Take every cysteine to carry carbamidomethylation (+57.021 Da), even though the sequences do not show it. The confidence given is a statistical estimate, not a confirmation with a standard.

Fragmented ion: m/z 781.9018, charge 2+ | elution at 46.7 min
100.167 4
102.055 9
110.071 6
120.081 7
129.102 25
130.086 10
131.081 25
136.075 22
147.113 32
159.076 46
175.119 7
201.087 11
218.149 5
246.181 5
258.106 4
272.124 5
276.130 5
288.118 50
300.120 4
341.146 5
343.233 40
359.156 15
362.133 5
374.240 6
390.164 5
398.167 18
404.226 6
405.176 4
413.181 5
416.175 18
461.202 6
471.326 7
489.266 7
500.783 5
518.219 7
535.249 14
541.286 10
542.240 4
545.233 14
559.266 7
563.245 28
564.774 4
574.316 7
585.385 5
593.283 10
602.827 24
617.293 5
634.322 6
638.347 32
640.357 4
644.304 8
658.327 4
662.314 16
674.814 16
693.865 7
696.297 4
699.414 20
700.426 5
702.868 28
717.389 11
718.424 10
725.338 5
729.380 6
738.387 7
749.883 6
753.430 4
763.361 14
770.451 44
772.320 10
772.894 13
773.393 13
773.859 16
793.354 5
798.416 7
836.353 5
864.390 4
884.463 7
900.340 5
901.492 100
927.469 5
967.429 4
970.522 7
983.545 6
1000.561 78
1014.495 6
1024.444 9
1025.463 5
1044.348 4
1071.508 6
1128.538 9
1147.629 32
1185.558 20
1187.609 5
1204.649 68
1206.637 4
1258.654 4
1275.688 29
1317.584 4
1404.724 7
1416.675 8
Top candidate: SAEAGFVMANNKPVK - 99%
Modifications: none
Chemical formula: C68H111N19O21S
Mass error: -2.1 ppm
Bond coverage: 13 of 14
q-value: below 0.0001
Assigned peaks: 901.492 y8, 1000.561 y9, 1204.649 y11, 288.118 b3, 159.076 b2, 770.451 y7, 343.233 y3, 147.113 y1, 1147.629 y10, 638.347 y12(2+), 1275.688 y12, 563.245 b6, 702.868 y13(2+), 129.102 y1-H2O, 131.081 a2, 602.827 y11(2+), 699.414 y6, 398.167 b5-H2O, 416.175 b5, 662.314 b7, 359.156 b4, 545.233 b6-H2O, 535.249 a6, 773.393 prec-NH3(2+), 772.894 prec-H2O(2+), 201.087 internal AE, 130.086 y1-NH3, 102.055 imm. E, 644.304 b7-H2O, 120.081 imm. F, 884.463 y8-NH3, 1404.724 y13, 738.387 y14(2+), 574.316 y10(2+), 693.865 y13-H2O(2+), 471.326 y4, 634.322 a7, 729.380 y14-H2O(2+), 500.783 y9(2+), 341.146 b4-H2O, 272.124 internal AEA, 246.181 y2, 793.354 b8, 753.430 y7-NH3, 864.390 b9, 405.176 internal EAGF, 1258.654 y12-NH3, 258.106 internal EAG

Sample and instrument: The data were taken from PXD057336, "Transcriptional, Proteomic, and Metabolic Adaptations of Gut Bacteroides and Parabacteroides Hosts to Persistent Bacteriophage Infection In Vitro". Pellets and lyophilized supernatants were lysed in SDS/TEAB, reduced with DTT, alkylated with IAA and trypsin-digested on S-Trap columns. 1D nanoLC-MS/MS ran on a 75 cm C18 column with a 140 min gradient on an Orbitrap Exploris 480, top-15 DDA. Enzyme used for proteolysis: trypsin. Acquisition: HCD on Orbitrap Exploris 480.